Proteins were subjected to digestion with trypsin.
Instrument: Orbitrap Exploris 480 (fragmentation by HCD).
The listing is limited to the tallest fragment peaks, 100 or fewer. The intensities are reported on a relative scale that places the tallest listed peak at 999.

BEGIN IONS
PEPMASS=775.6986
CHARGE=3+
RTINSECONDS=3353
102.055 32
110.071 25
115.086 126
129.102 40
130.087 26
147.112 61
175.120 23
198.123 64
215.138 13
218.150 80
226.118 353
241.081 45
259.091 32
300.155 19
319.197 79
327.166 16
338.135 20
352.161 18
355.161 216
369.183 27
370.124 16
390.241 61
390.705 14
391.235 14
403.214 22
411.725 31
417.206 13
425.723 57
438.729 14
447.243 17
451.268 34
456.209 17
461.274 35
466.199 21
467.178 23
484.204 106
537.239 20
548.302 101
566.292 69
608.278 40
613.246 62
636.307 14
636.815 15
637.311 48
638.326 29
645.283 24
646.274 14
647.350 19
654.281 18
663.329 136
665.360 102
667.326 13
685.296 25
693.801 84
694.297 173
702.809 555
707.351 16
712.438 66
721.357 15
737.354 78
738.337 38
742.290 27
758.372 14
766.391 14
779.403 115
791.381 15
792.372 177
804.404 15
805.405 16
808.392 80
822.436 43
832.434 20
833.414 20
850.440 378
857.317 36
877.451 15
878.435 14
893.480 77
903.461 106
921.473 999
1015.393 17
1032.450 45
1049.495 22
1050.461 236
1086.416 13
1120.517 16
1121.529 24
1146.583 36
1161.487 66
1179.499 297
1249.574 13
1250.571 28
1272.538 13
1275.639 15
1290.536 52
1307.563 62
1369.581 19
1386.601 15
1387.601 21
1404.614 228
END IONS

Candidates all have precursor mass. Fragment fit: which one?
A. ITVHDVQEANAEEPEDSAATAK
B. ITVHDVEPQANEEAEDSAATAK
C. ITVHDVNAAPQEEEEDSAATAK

Option C. How many b and y ions match? 12 for A, 13 for B and 23 for C.

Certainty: 0.99
Peak annotations: 147.112 [y1]; 218.150 [y2]; 319.197 [y3]; 461.274 [y5]; 548.302 [y6]; 663.329 [y7]; 792.372 [y8]; 1050.461 [y10]; 1179.499 [y11]; 1307.563 [y12]; 654.281 [y12^2]; 1404.614 [y13]; 702.809 [y13^2]; 215.138 [b2]; 451.268 [b4]; 566.292 [b5]; 665.360 [b6]; 779.403 [b7]; 850.440 [b8]; 425.723 [b8^2]; 921.473 [b9]; 1146.583 [b11]; 1275.639 [b12]; 129.102 [y1-H2O]; 130.087 [y1-NH3]; 1032.450 [y10-H2O]; 1161.487 [y11-H2O]; 1290.536 [y12-NH3]; 645.283 [y12-H2O^2]; 1386.601 [y13-H2O]; 693.801 [y13-H2O^2]; 694.297 [y13-NH3^2]; 647.350 [b6-H2O]; 832.434 [b8-H2O]; 833.414 [b8-NH3]; 417.206 [b8-NH3^2]; 903.461 [b9-H2O]; 893.480 [a9]; 198.123 [PQ-CO internal]; 226.118 [PQ internal]; 241.081 [EE-H2O internal]; 259.091 [EE internal]; 352.161 [VHD internal]; 355.161 [PQE internal]; 484.204 [PQEE internal]; 613.246 [PQEEE internal]; 742.290 [PQEEEE internal]; 102.055 [imm E]; 110.071 [imm H]; 1387.601 [y13-H2O+i]